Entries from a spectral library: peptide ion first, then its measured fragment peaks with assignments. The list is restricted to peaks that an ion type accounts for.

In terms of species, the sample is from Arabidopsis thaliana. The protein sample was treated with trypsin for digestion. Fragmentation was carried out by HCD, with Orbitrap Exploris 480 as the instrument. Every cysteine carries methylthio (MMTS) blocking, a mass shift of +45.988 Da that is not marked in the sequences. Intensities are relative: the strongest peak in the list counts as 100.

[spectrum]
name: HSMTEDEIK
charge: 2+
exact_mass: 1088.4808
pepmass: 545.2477
m/e, rel. int. %, label
129.103, 66.9, y1-H2O+
130.087, 57.9, y1-NH3+
147.113, 99.1, y1+
197.104, 16.1, a2+
219.080, 9.1, int SM
225.099, 79.7, b2+
245.078, 16.0, int ED
260.198, 52.9, y2+
356.139, 12.5, b3+
371.229, 14.7, y3-H2O+
389.240, 10.5, y3+
439.178, 10.8, b4-H2O+
457.188, 9.3, b4+
475.168, 8.6, int TEDE
504.266, 13.7, y4+
536.244, 59.0, precursor-H2O++
586.230, 10.6, b5+
683.245, 24.8, b6-H2O+
701.257, 59.5, b6+
734.357, 17.9, y6+
802.307, 21.4, a7+
812.287, 36.4, b7-H2O+
830.300, 87.8, b7+
865.397, 41.0, y7+
934.418, 9.3, y8-H2O+
943.381, 12.7, b8+
952.432, 100.0, y8+
How sure: 99%

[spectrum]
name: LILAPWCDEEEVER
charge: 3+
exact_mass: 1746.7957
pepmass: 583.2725
m/e, rel. int. %, label
159.092, 65.8, immonium W
175.120, 67.0, y1+
199.181, 100.0, a2+
227.176, 64.0, b2+
245.078, 23.4, int DE
256.144, 35.8, int PW-CO
284.141, 66.0, int PW
304.164, 34.9, y2+
340.261, 49.9, b3+
403.230, 29.6, y3+
411.297, 26.2, b4+
532.275, 70.8, y4+
548.163, 34.8, int PWCD
661.316, 89.4, y5+
669.265, 34.6, y10++
772.345, 18.1, y6-H2O+
790.362, 57.8, y6+
905.388, 87.7, y7+
1054.391, 84.8, y8+
1240.460, 27.6, y9+
How sure: 99%

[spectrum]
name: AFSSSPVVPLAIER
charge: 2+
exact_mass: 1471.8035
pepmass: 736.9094
m/e, rel. int. %, label
120.081, 24.8, immonium F
169.134, 7.2, int PV-CO
175.119, 7.6, y1+
185.093, 14.1, int SP
191.118, 32.7, a2+
197.129, 14.0, int PV
219.113, 24.6, b2+
288.135, 6.1, b3-H2O+
296.198, 7.6, int PVV
306.146, 10.0, b3+
698.421, 65.5, y6+
797.490, 18.8, y7+
896.559, 8.6, y8+
993.611, 100.0, y9+
1080.640, 14.0, y10+
1167.676, 10.0, y11+
1254.710, 14.6, y12+
How sure: 99%

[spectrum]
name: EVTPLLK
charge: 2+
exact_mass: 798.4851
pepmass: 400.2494
m/e, rel. int. %, label
129.102, 25.9, y1-H2O+
130.086, 17.3, y1-NH3+
147.113, 35.3, y1+
171.114, 3.2, int TP-CO
183.150, 18.3, int PL-CO
199.108, 4.6, int TP
201.124, 51.9, a2+
211.108, 14.5, b2-H2O+
211.145, 28.6, int PL
229.119, 7.9, b2+
235.671, 29.0, y4++
242.187, 6.2, y2-H2O+
260.197, 44.4, y2+
286.195, 14.5, y5++
294.182, 4.9, int TPL-H2O
312.156, 26.9, b3-H2O+
312.192, 14.9, int TPL
324.229, 17.1, int PLL
373.282, 16.9, y3+
409.208, 3.1, b4-H2O+
425.277, 5.8, int TPLL
470.335, 100.0, y4+
553.371, 7.9, y5-H2O+
571.383, 45.5, y5+
670.450, 2.9, y6+
How sure: 99%

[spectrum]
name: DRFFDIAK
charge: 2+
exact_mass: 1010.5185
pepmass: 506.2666
m/e, rel. int. %, label
120.081, 9.2, immonium F
129.103, 49.9, y1-H2O+
130.087, 37.9, y1-NH3+
147.113, 53.7, y1+
218.151, 25.2, y2+
255.109, 6.3, b2-NH3+
331.235, 7.2, y3+
448.754, 7.3, y7++
497.260, 3.9, precursor-H2O++
566.275, 10.3, b4+
681.301, 100.0, b5+
794.386, 30.8, b6+
837.427, 12.6, a7+
865.422, 20.9, b7+
How sure: 99%

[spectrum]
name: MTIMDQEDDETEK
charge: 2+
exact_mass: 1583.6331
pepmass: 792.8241
m/e, rel. int. %, label
129.102, 7.1, y1-H2O+
147.113, 7.4, y1+
187.145, 18.1, int TI-CO
197.129, 3.5, int TI-H2O
205.101, 30.2, a2+
215.085, 55.6, b2-H2O+
215.139, 9.8, int TI
217.138, 19.9, int IM-CO
233.096, 45.6, b2+
244.094, 4.7, int DQ
245.133, 5.3, int IM
258.109, 4.6, int QE
276.156, 5.5, y2+
328.170, 59.3, b3-H2O+
346.180, 23.0, b3+
360.160, 5.4, int IMD
377.204, 15.2, y3+
488.235, 4.0, y4-H2O+
506.248, 12.2, y4+
621.273, 15.7, y5+
736.302, 20.2, y6+
847.333, 4.5, y7-H2O+
865.344, 25.9, y7+
975.389, 6.3, y8-H2O+
976.378, 21.4, y8-NH3+
993.403, 26.4, y8+
1090.420, 5.8, y9-H2O+
1091.404, 6.6, y9-NH3+
1108.430, 91.1, y9+
1221.464, 5.9, y10-H2O+
1239.471, 100.0, y10+
1352.557, 29.6, y11+
1453.601, 10.5, y12+
How sure: 99%